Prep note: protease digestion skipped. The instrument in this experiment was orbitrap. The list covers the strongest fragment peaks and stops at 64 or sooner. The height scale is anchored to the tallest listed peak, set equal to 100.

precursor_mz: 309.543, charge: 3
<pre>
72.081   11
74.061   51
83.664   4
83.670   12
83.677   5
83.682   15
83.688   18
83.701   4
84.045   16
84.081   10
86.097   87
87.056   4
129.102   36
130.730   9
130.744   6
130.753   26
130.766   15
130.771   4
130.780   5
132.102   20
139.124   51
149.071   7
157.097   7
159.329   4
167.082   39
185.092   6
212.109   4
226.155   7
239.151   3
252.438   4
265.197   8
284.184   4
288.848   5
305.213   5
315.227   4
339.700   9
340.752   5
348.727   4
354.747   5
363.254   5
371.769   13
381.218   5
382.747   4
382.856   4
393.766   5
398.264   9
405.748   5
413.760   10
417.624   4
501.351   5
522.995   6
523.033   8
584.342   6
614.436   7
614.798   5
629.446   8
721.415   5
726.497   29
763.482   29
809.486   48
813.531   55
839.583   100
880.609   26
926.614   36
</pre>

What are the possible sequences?
SPKVRKVL
Confidence: very high

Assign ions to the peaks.
y1 +L 132.102
y5 614.436
y6²⁺ +K 371.769
y7 +P 839.583
b2 +SP 185.092
b3²⁺ +K 157.097
b6²⁺ +VRK 348.727
b7²⁺ +V 398.264
y6-NH3²⁺ 363.254
b2-H2O 167.082
p 926.614
immonium V 72.081
immonium K-NH3 84.081
immonium L/I 86.097